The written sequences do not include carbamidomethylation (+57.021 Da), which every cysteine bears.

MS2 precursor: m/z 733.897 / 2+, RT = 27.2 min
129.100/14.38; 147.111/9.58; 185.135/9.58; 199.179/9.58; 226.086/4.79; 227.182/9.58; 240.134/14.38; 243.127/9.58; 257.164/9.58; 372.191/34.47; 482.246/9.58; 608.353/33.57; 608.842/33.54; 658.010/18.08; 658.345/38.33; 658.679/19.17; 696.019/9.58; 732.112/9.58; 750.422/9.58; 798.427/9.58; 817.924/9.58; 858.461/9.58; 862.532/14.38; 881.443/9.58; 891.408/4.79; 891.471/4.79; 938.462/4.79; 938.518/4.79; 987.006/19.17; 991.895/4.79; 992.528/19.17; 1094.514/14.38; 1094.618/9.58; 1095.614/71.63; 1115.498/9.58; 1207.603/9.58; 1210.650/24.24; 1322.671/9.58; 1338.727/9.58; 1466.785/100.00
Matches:
  KQDPSIYFDILK, probability 99%
Modified residues: none | Elemental formula: C69H107N15O20 | Calculated monoisotopic mass: 1465.7817 Da | Order taken from the database: K1-Q2, P4-I6, Y7-D9
Peaks accounted for: 147.111 (y1) | 240.134 (b2-17) | 257.164 (b2) | 372.191 (b3) | 798.427 (y6) | 1094.514 (b9) | 1095.614 (y9) | 1207.603 (b10) | 1210.650 (y10) | 1466.785 (parent)

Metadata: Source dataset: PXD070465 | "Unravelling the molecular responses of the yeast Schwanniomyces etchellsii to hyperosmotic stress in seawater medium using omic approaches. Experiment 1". Recorded for this sample: organism: Schwanniomyces etchellsii; strain: CECT 11406; material: yeast cells. The digest was prepared with trypsin. Note that the instrument was TripleTOF 6600+.